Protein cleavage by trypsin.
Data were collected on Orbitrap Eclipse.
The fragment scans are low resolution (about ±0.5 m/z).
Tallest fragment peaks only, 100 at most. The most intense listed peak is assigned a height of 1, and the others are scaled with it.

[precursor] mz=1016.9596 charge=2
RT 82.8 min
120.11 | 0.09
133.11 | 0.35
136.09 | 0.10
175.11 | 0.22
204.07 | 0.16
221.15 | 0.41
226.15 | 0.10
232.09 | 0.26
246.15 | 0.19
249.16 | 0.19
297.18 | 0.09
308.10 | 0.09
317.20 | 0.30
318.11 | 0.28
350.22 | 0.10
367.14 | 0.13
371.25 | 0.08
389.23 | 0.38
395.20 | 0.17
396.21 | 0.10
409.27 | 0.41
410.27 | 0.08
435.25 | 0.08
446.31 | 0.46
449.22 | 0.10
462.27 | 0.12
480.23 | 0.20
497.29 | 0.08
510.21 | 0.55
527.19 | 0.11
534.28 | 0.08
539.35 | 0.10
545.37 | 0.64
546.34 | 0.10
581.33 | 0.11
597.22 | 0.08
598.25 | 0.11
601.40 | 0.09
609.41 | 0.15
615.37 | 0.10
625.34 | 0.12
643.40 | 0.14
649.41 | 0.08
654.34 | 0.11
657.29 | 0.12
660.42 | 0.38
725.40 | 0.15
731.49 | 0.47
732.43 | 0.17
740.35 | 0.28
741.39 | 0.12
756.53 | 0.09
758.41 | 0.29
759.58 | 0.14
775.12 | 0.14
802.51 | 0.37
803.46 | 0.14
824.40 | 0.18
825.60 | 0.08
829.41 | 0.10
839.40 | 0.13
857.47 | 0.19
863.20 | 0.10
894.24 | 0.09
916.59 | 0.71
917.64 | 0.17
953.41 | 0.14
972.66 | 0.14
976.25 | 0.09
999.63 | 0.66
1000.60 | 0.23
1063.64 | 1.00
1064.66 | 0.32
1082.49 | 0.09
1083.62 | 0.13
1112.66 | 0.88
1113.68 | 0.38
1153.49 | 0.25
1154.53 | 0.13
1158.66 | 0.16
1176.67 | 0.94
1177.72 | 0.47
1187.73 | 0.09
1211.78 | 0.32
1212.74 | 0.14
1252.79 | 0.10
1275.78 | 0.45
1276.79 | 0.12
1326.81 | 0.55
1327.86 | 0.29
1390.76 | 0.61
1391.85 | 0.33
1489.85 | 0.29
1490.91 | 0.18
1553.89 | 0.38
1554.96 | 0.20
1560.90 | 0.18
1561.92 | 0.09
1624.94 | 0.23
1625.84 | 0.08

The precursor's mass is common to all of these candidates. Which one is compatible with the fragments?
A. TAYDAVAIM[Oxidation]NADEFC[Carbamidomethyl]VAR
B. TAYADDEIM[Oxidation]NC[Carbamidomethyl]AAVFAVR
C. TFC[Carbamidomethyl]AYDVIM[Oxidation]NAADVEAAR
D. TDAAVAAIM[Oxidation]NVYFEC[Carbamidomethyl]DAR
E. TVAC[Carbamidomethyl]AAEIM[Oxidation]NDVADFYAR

C fits best. The number of matched b and y ions is 4 for A, 3 for B, 21 for C, 3 for D and 6 for E.

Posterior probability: 99%
Peak labels: {"120.11": "Imm-F", "136.09": "Imm-Y", "175.11": "y1", "221.15": "a2", "246.15": "y2", "249.16": "b2", "317.20": "y3", "409.27": "b3", "410.27": "b3 13C", "446.31": "y4", "462.27": "b4-H2O", "480.23": "b4", "545.37": "y5", "546.34": "y5 13C", "615.37": "a5", "625.34": "b5-H2O", "643.40": "b5", "660.42": "y6", "731.49": "y7", "732.43": "y7 13C", "740.35": "b6-H2O", "741.39": "b6-H2O 13C", "758.41": "b6", "759.58": "b6 13C", "802.51": "y8", "803.46": "y8 13C", "829.41": "a7", "839.40": "b7-H2O", "857.47": "b7", "916.59": "y9", "917.64": "y9 13C", "1063.64": "y10", "1064.66": "y10 13C", "1158.66": "y11-H2O", "1176.67": "y11", "1177.72": "y11 13C", "1275.78": "y12", "1276.79": "y12 13C", "1390.76": "y13", "1391.85": "y13 13C", "1553.89": "y14", "1554.96": "y14 13C", "1624.94": "y15", "1625.84": "y15 13C"}